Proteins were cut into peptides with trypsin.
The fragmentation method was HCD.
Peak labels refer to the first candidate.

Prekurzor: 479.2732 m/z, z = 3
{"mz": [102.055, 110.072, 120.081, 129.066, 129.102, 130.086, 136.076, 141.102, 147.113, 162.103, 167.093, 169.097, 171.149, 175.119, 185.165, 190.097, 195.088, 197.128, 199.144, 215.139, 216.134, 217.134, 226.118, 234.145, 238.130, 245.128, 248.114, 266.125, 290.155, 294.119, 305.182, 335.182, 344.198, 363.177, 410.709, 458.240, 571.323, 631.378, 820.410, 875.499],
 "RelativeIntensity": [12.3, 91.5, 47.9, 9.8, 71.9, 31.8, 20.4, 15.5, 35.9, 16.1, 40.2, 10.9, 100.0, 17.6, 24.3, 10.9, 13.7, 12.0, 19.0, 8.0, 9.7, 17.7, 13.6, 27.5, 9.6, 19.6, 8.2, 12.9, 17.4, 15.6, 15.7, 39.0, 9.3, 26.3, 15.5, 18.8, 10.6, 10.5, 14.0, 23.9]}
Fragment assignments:
- 147.11: y1
- 234.15: y2
- 305.18: y3
- 631.38: y6
- 875.50: y8
- 199.14: b2
- 129.10: y1-H2O
- 130.09: y1-NH3
- 216.13: y2-H2O
- 171.15: a2
- 129.07: int(AG)
- 141.10: int(PA-CO)
- 167.09: int(GH-CO)
- 169.10: int(PA)
- 195.09: int(GH)
- 197.13: int(VP)
- 217.13: int(PF-CO)
- 226.12: int(PAG)
- 245.13: int(PF)
- 266.13: int(AGH)
- 344.20: int(PFV)
- 363.18: int(PAGH)
- 458.24: int(PFVN)
- 571.32: int(PFVNI)
- 110.07: imm. H
- 120.08: imm. F
What it could be: {"VVPAGHPFVNIASK": "90%"}
Modifications: none
Elemental formula: C67H106N18O17
Calculated monoisotopic mass: 1434.7983 Da
Explained intensity: 76%
Backbone bonds with an ion: 6 of 13
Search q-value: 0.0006
Precursor neutral mass: 1434.798 Da